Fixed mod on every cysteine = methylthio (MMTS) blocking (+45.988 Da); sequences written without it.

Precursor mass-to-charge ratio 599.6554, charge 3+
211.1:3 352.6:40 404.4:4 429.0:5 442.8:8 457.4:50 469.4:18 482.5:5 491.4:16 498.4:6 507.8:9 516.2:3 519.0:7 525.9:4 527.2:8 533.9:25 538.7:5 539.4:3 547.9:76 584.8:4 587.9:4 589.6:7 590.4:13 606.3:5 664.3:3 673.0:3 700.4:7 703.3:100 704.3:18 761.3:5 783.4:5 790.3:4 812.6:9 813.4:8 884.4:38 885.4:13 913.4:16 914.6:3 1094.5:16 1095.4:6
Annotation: 703.3 y6; 352.6 y6^2+; 913.4 y8; 457.4 y8^2+; 507.8 y9^2+; 783.4 b7; 884.4 b8; 442.8 b8^2+; 491.4 b9^2+; 1094.5 b10; 547.9 b10^2+; 761.3 b14^2+; 704.3 y6 M+1; 885.4 b8 M+1; 914.6 y8 M+1; 1095.4 b10 M+1
Rank 1: IGRIEDVTPIPSDQTR
Est. probability: 99%
Mods: none; Elemental formula: C76H129N23O27; Precursor mass error: +0.9 ppm; Share of listed intensity explained: 72%; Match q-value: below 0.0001; Protein match: 40S ribosomal protein S14 (BEMITA_LOCUS5556, A0A7S5HG86); Position in protein: 126-141; Neutral mass: 1795.944 Da; Residues whose order the peaks leave open: I1-V7, P11-Q14, T15-R16

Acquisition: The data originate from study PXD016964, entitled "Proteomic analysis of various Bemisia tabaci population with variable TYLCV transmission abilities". Sample from Bemisia tabaci. Conditions of this sample: material: whole adult insects; medium: cotton seedlings. Digestion enzyme: trypsin. Data acquired on LTQ Orbitrap Velos. Expect fragment mass errors of up to 0.5 m/z.